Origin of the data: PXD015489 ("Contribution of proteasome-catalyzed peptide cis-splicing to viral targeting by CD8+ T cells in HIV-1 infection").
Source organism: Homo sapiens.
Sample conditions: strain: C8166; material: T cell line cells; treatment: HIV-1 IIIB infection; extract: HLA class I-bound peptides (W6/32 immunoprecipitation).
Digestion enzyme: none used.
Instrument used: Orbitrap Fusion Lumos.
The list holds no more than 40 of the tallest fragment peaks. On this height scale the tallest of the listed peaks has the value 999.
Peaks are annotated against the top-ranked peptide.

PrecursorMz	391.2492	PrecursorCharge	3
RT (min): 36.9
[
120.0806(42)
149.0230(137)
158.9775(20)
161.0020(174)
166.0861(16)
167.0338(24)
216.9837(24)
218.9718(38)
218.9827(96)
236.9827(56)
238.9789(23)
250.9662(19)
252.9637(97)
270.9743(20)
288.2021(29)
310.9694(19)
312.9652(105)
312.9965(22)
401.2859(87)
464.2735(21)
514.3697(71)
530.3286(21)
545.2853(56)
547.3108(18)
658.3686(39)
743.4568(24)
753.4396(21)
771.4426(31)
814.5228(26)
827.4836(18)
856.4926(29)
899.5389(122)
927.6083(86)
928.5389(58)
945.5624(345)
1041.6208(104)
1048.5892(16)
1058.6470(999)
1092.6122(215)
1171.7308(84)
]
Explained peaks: y2 288.20, y3 401.29, y4 514.37, int(MREK) 545.29, b5 658.37, b6-18 753.44, y7 927.61, y8-17 1041.62, y8 1058.65, precursor 1171.73
Peptide call: IMREKLIRL (medium, 75%); LIMREKLIR (very low, 20%)
More than one sequence is compatible with the scan.